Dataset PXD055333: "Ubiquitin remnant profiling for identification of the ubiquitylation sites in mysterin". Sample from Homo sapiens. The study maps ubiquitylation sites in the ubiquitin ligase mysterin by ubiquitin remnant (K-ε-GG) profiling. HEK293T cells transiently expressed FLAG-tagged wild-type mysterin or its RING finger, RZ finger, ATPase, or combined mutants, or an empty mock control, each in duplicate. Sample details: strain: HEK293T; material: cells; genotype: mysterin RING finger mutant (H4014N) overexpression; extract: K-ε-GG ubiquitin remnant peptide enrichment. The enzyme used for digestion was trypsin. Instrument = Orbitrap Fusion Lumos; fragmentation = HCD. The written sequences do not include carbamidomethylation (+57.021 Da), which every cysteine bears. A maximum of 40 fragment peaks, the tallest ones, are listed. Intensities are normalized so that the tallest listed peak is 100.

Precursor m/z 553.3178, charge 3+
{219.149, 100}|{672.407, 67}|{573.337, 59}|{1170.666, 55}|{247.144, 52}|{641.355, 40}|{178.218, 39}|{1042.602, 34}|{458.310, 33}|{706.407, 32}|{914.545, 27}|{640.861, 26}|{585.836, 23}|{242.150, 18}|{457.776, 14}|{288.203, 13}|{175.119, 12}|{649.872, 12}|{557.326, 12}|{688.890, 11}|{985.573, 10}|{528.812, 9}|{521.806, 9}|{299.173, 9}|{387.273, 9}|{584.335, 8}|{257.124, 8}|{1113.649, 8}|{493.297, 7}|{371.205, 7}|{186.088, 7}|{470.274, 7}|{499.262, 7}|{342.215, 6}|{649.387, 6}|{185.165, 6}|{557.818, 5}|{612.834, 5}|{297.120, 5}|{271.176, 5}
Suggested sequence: FVIQGAGAK(+114.04)VDAVIR
Reliability: 99%
Chemical formula: C74H124N22O21; Monoisotopic mass: 1656.9311 Da; Error: +0.3 ppm; Matched intensity: 88%; Cleavages seen: 13 of 14; Protein's organism: Homo sapiens; Residues whose order the peaks leave open: F1-V2
Assigned peaks: 175.119 -> y1 +R | 288.203 -> y2 +I | 387.273 -> y3 +V | 458.310 -> y4 +A | 573.337 -> y5 +D | 672.407 -> y6 +V | 914.545 -> y7 +K(+114.04) | 457.776 -> y7++ | 985.573 -> y8 +A | 493.297 -> y8++ | 1042.602 -> y9 +G | 521.806 -> y9++ | 1113.649 -> y10 +A | 557.326 -> y10++ | 1170.666 -> y11 +G | 585.836 -> y11++ | 649.872 -> y12++ +Q | 706.407 -> y13++ +I | 247.144 -> b2 +FV | 271.176 -> y2-NH3 | 640.861 -> y12-H2O++ | 641.355 -> y12-NH3++ | 342.215 -> b3-H2O | 470.274 -> b4-H2O | 219.149 -> a2 | 186.088 -> QG internal | 242.150 -> IQ internal | 257.124 -> QGA internal | 299.173 -> IQG internal | 371.205 -> GAK(+114.04) internal